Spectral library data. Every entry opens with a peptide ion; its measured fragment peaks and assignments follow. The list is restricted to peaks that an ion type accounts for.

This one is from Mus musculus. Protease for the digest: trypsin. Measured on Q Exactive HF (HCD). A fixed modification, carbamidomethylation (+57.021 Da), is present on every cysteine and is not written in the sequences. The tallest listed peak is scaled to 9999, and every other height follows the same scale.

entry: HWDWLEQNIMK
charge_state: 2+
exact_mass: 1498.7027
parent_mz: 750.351
|m/z|rel. int.|assignment|
|---:|---:|---:|
|129.102|9999|y1-18|
|130.086|3672|y1-17|
|147.112|4782|y1|
|159.091|6918|imm(W)|
|278.151|3698|y2|
|296.150|5751|a2|
|324.143|4912|b2|
|372.152|798|int. EQN|
|415.198|694|int. DWL|
|421.161|920|b3-18|
|439.168|774|b3|
|625.254|1103|b4|
|738.336|906|b5|
|867.380|996|b6|
|995.440|930|b7|
|1109.469|2459|b8|
|1176.565|959|y9|
|1362.651|731|y10|
//
Certainty: 0.99